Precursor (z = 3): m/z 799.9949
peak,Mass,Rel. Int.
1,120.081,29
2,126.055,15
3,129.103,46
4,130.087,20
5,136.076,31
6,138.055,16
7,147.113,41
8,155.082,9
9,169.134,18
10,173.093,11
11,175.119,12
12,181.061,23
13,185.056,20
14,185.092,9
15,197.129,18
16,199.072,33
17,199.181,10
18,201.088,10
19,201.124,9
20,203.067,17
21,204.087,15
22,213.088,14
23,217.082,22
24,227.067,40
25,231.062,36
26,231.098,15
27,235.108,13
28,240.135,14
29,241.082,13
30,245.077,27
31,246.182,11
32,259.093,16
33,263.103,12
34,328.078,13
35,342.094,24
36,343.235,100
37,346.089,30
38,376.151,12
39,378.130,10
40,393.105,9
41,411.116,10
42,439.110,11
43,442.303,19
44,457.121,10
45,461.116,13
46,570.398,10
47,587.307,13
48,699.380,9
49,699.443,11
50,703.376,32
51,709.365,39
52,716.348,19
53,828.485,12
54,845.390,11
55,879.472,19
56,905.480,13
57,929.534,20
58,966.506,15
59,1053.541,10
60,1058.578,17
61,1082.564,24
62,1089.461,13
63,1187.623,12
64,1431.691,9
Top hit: EDDDDDDFDEEETEEKVPVK - high
Formula: C98H144N22O48; Explained intensity: 45%; Bond coverage: 12 of 19; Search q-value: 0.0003; Source protein: Nucleophosmin (Npm1, Q61937); Measured neutral mass: 2396.963 Da
Peak assignments: 120.081 -> imm F; 129.103 -> y1-H2O; 130.087 -> y1-NH3; 147.113 -> y1; 217.082 -> a2; 227.067 -> b2-H2O; 245.077 -> b2; 246.182 -> y2; 342.094 -> b3-H2O; 343.235 -> y3; 346.089 -> int. DDD; 378.130 -> int. DDF; 442.303 -> y4; 457.121 -> b4-H2O; 461.116 -> int. DDDD; 570.398 -> y5; 699.443 -> y6; 716.348 -> y12^2+; 828.485 -> y7; 929.534 -> y8; 1058.578 -> y9; 1187.623 -> y10; 1431.691 -> y12

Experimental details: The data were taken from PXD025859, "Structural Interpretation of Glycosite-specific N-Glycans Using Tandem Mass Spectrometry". Conditions of this sample: organism: Mus musculus; material: brain; treatment: sialidase. Proteins were digested with trypsin. Fragment spectra were generated by HCD and measured on Orbitrap Fusion Lumos.